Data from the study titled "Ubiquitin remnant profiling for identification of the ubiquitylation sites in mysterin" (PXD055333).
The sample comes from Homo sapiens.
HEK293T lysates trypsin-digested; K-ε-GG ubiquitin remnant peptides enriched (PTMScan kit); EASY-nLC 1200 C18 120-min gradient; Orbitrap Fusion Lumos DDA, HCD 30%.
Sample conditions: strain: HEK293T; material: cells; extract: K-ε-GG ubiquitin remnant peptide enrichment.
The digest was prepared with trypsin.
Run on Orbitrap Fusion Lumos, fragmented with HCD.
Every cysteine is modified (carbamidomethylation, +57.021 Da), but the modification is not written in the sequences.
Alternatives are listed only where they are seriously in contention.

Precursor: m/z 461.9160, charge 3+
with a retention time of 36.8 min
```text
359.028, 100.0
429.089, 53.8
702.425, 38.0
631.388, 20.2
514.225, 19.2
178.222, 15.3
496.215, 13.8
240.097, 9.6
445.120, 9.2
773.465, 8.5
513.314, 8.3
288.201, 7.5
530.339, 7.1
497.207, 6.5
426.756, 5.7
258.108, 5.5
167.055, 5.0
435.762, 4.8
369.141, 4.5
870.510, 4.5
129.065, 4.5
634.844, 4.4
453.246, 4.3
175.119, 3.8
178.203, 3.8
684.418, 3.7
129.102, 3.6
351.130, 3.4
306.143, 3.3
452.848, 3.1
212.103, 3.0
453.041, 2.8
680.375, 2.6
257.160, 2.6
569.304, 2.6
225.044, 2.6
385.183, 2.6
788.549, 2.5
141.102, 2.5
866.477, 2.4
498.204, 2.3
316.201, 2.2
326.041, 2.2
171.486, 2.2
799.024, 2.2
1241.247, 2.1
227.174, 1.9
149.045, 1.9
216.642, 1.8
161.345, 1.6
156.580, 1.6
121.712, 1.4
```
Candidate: QQEQPAATK(+114.04)IR
Conf.: 99%
Other candidates: none
Mods: a diglycine remnant of ubiquitin on K9; Precursor mass error: -0.3 ppm; Share of listed intensity explained: 38%; Backbone bonds with an ion: 7 of 10; Protein: Replication factor C subunit 5 (RFC5, P40937); Measured neutral mass: 1382.726 Da
Labelled peaks:
mz,ion
175.119,y1+ +R
288.201,y2+ +I
530.339,y3+ +K(+114.04)
631.388,y4+ +T
316.201,y4++
702.425,y5+ +A
773.465,y6+ +A
870.510,y7+ +P
435.762,y7++
514.225,b4+
513.314,y3-NH3+
257.160,y3-NH3++
684.418,y5-H2O+
426.756,y7-H2O++
240.097,b2-NH3+
369.141,b3-NH3+
496.215,b4-H2O+